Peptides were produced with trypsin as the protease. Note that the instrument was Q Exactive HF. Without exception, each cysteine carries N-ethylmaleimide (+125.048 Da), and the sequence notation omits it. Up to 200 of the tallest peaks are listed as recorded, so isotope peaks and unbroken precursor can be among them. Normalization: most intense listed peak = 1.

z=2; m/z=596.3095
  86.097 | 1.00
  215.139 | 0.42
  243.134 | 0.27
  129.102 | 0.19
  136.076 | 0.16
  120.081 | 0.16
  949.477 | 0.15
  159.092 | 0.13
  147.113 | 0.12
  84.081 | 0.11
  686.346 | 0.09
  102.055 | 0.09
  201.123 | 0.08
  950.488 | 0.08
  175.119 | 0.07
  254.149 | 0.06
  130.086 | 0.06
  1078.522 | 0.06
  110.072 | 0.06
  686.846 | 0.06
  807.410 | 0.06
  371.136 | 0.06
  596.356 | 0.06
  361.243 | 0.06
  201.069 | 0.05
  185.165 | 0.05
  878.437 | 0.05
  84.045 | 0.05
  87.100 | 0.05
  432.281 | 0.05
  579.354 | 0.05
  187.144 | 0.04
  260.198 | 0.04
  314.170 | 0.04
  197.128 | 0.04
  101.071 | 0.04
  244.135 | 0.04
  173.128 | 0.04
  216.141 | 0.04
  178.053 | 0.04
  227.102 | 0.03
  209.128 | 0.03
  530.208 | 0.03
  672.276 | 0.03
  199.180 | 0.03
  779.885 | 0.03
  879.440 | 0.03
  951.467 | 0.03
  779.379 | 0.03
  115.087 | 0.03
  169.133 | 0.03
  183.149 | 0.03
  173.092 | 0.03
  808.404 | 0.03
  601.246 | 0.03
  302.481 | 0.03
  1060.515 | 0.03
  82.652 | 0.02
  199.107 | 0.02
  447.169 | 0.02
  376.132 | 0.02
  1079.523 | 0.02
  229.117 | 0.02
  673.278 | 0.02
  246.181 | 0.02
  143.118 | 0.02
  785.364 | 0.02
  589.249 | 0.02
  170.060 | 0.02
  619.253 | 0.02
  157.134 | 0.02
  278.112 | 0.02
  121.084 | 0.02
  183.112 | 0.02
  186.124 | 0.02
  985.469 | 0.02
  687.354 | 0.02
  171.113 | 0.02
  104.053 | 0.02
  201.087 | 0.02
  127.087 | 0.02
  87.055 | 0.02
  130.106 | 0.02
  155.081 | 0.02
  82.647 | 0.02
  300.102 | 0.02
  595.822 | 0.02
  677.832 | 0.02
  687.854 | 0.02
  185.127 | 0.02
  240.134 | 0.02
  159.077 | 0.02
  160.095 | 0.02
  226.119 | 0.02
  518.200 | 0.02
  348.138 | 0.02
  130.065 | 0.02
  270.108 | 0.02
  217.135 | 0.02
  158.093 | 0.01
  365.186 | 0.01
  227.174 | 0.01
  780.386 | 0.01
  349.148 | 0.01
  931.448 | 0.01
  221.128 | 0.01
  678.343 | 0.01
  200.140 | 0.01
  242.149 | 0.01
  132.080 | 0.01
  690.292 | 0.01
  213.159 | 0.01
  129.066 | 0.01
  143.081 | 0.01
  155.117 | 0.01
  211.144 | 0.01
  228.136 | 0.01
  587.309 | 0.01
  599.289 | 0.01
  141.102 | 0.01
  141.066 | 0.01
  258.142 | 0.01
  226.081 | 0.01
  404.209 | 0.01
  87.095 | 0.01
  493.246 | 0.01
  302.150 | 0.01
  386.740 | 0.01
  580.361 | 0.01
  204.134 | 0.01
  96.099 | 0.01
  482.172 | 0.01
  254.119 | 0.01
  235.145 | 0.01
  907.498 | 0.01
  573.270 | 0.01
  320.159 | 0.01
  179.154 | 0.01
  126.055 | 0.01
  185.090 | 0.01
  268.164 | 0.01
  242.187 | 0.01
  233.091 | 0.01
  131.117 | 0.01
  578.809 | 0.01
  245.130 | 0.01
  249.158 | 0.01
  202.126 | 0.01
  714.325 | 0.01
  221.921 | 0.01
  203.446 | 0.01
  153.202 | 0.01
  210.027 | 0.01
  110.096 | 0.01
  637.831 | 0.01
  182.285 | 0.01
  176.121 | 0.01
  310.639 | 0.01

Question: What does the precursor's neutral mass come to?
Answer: Neutral mass = 2 × (m/z − 1.00728) = 1190.604 Da.

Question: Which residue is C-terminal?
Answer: K, lysine.

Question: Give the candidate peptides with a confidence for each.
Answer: IEAACFATIK - very high

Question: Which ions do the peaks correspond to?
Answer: 84.05 E-H2O immonium; 84.08 K-NH3 immonium; 86.10 L/I immonium; 87.10 L/I immonium iso1; 102.06 E immonium; 115.09 int AA-CO; 120.08 F immonium; 121.08 F immonium iso1; 129.10 y(1)-H2O; 130.09 y(1)-NH3; 130.11 y(1)-H2O iso1; 143.08 int AA; 147.11 y(1); 155.08 int AT-H2O; 173.09 int AT; 201.09 int EA; 215.14 a(2); 216.14 a(2) iso1; 242.19 y(2)-H2O; 243.13 b(2); 244.14 b(2) iso1; 260.20 y(2); 300.10 int AC; 302.15 int FAT-H2O; 314.17 b(3); 320.16 int FAT; 348.14 int CF-CO; 361.24 y(3); 371.14 int AAC; 376.13 int CF; 404.21 y(6)^2; 432.28 y(4); 447.17 int ACF; 579.35 y(5); 580.36 y(5) iso1; 587.31 precursor-H2O^2; 807.41 y(6); 878.44 y(7); 879.44 y(7) iso1; 949.48 y(8); 950.49 y(8) iso1; 1060.52 y(9)-H2O; 1078.52 y(9); 1079.52 y(9) iso1

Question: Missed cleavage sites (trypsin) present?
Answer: No site was missed.